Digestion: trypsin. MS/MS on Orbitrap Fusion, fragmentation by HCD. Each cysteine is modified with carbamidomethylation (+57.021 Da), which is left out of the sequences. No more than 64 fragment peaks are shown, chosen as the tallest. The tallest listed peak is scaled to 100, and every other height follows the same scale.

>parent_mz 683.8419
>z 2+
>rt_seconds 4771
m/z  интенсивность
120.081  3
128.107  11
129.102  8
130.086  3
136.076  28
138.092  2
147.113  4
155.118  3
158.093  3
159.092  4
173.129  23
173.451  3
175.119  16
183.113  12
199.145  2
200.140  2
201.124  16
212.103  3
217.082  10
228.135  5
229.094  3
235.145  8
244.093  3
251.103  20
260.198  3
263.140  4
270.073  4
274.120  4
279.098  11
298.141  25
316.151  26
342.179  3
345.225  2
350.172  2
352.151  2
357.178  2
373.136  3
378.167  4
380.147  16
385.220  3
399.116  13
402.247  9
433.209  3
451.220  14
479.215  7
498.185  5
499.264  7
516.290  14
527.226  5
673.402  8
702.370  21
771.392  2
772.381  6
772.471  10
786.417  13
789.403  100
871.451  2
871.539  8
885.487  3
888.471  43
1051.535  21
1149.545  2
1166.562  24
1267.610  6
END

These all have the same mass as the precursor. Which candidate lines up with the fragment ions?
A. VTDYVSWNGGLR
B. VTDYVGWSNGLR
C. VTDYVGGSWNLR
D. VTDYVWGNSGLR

Choose A, VTDYVSWNGGLR. Number of matched b and y ions: 13 for A, 10 for B, 10 for C and 10 for D.

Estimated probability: 99%
Peak identities: {"136.076": "imm(Y)", "158.093": "y1-NH3", "159.092": "imm(W)", "173.129": "a2", "175.119": "y1", "183.113": "b2-H2O", "201.124": "b2", "217.082": "internal TD", "228.135": "internal GGL", "229.094": "internal NGG", "235.145": "internal YV-CO", "251.103": "internal DY-CO", "263.140": "internal YV", "274.120": "internal SW", "279.098": "internal DY", "298.141": "b3-H2O", "316.151": "b3", "342.179": "internal NGGL", "345.225": "y3", "350.172": "internal YVS", "378.167": "internal DYV", "380.147": "internal TDY", "385.220": "y4-NH3", "402.247": "y4", "451.220": "a4", "479.215": "b4", "499.264": "y5-NH3", "516.290": "y5", "702.370": "y6", "771.392": "y7-H2O", "772.381": "y7-NH3", "789.403": "y7", "871.451": "y8-NH3", "888.471": "y8", "1051.535": "y9", "1149.545": "y10-NH3", "1166.562": "y10", "1267.610": "y11"}